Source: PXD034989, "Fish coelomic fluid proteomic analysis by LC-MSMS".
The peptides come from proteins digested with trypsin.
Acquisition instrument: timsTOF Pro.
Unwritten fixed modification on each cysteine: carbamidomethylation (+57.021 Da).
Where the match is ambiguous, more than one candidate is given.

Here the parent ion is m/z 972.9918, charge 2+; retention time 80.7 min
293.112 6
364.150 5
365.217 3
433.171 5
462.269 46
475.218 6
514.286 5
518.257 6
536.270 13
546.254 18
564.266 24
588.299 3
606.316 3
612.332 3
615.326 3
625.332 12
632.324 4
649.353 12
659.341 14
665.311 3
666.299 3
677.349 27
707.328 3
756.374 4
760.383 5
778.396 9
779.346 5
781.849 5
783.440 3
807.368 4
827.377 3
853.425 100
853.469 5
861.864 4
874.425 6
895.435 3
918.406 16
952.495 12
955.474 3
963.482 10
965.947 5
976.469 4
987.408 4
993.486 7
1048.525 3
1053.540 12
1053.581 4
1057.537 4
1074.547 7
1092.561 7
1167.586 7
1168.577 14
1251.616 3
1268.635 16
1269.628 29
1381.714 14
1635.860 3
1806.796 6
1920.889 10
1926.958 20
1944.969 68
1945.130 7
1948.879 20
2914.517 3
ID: YEASLITNTVPMYPAFK [confident]
Modified residues: none; Chemical formula: C91H137N19O26S; Calculated mass: 1943.9703 Da; Precursor error: -0.6 ppm; Share of listed intensity explained: 66%; Backbone bonds with an ion: 12 of 16
Peaks accounted for:
293.112 6 b2
364.150 5 b3
365.217 3 y3
433.171 5 b4-H2O
462.269 46 y4
475.218 6 unknown
514.286 5 unknown
518.257 6 unknown
536.270 13 a5
546.254 18 b5-H2O
564.266 24 b5
588.299 3 unknown
606.316 3 unknown
612.332 3 unknown
615.326 3 unknown
625.332 12 y5
632.324 4 unknown
649.353 12 a6
659.341 14 b6-H2O
665.311 3 unknown
666.299 3 unknown
677.349 27 b6
707.328 3 unknown
756.374 4 y6
760.383 5 b7-H2O
778.396 9 b7
779.346 5 unknown
781.849 5 unknown
783.440 3 unknown
807.368 4 unknown
827.377 3 unknown
853.425 100 y7
853.469 5 unknown
861.864 4 unknown
874.425 6 b8-H2O
895.435 3 unknown
918.406 16 unknown
952.495 12 y8
955.474 3 unknown
963.482 10 unknown
965.947 5 unknown
976.469 4 unknown
987.408 4 unknown
993.486 7 b9
1048.525 3 unknown
1053.540 12 y9
1053.581 4 unknown
1057.537 4 unknown
1074.547 7 b10-H2O
1092.561 7 b10
1167.586 7 y10
1168.577 14 unknown
1251.616 3 unknown
1268.635 16 y11
1269.628 29 unknown
1381.714 14 y12
1635.860 3 unknown
1806.796 6 unknown
1920.889 10 unknown
1926.958 20 unknown
1944.969 68 precursor
1945.130 7 unknown
1948.879 20 unknown
2914.517 3 unknown